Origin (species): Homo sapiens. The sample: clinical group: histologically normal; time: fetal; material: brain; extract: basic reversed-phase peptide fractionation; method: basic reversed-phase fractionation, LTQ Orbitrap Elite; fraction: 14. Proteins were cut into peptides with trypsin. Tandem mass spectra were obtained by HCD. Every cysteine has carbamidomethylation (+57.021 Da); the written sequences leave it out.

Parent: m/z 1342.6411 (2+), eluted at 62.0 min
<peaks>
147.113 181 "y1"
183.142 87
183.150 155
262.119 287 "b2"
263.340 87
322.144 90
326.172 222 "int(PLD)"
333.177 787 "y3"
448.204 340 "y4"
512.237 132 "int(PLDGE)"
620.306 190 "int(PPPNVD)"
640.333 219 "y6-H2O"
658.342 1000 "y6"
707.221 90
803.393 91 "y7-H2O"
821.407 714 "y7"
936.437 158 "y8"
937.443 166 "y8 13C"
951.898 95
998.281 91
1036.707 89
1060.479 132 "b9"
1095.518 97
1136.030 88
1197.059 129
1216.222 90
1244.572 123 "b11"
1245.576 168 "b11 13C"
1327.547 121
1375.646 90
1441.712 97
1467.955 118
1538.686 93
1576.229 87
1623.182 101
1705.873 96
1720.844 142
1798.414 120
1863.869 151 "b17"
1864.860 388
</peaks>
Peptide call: FNIDGNNERPSPPPNVDYPLDGEK, high, 90%
Elemental formula: C117H174N32O41 | Mass error: +6.0 ppm | Bond coverage: 9 of 23 | Residues the ladder does not order: F1-N2, I3-R9, P10-S11, P12-V16, P19-L20, G22-E23